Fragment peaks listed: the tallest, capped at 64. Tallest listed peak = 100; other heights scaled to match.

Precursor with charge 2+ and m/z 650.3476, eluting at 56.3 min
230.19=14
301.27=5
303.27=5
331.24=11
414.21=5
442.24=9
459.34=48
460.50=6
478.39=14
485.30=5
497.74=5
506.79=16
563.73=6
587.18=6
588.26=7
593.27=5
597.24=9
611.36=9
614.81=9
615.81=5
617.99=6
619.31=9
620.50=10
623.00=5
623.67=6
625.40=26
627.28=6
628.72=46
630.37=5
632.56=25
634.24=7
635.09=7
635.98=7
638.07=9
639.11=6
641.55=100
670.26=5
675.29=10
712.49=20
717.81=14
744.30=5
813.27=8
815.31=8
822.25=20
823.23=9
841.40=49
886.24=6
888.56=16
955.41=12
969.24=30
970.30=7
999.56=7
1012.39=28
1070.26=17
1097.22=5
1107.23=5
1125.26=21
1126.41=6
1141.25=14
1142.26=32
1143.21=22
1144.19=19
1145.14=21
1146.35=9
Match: [TMT6plex]-TFFSENGLR [very high]
Modifications: a TMT 6/10/11-plex tag on the N-terminus
Precursor error: -1.2 ppm
Cleavages seen: 7 of 8
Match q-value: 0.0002
Measured neutral mass: 1298.681 Da
Residues whose order the peaks leave open: L8-R9
Identified fragments:
641.55: prec-H2O^2
841.40: b5
459.34: y4
969.24: y8
1012.39: b7
625.40: b3
822.25: y7
712.49: b4
230.19: y4^2
478.39: b2
955.41: b6
331.24: b1
675.29: y6
442.24: y4-NH3
597.24: a3
823.23: y7 isotope
970.30: y8 isotope
588.26: y5
460.50: y4 isotope
485.30: y8^2
303.27: a1

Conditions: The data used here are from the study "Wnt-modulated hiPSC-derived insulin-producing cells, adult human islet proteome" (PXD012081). Sample origin: Homo sapiens. The sample: run type: fraction series; material: hiPSC-derived pancreatic endocrine cells and adult pancreatic islets (mixed in TMT pool); extract: basic pH reversed-phase peptide fraction. Proteolysis: trypsin. Acquisition: CID on Orbitrap Fusion. Expect fragment mass errors of up to 0.5 m/z.